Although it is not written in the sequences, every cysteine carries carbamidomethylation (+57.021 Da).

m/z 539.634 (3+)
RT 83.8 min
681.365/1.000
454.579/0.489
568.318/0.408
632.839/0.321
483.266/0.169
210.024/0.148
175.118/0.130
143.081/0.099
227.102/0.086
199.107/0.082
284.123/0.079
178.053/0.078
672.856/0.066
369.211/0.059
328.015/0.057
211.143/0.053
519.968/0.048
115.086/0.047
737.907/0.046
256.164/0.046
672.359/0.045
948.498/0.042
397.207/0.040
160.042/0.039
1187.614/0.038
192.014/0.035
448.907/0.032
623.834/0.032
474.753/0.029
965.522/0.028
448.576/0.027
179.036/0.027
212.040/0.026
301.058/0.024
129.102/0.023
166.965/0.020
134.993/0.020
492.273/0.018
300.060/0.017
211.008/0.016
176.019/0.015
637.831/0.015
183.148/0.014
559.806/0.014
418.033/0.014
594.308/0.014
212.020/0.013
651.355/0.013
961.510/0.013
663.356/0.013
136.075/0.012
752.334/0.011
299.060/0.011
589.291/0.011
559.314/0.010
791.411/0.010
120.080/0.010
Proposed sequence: AALPEGLPEASRLHR
Confidence: 0.90
Modified residues: none
Monoisotopic mass: 1615.8794 Da
Explained intensity: 79%
Bonds covered: 6 of 14
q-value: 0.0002
Taxon: Homo sapiens
Observed mass: 1615.880 Da
Residues whose order the peaks leave open: G6-L7, P8-H14
Peak annotations: y(1) = 175.118 | y(8) = 965.522 | y(8) 2+ = 483.266 | y(10) 2+ = 568.318 | y(11) 2+ = 632.839 | y(12) 2+ = 681.365 | y(12) 3+ = 454.579 | y(13) 2+ = 737.907 | y(13) 3+ = 492.273 | b(2) = 143.081 | b(3) = 256.164 | y(8)-NH3 = 948.498 | y(8)-NH3 2+ = 474.753 | y(10)-H2O 2+ = 559.314 | y(10)-NH3 2+ = 559.806 | y(11)-H2O 2+ = 623.834 | y(12)-H2O 2+ = 672.359 | y(12)-NH3 2+ = 672.856 | a(2) = 115.086 | internal-LP-CO = 183.148 | internal-PE-CO = 199.107 | internal-LP = 211.143 | internal-PE = 227.102 | internal-PEG = 284.123 | internal-LPEG = 397.207

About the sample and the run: The study's record names Homo sapiens and Mus musculus. The peptides come from proteins digested with trypsin. Tandem mass spectra were obtained on Q Exactive.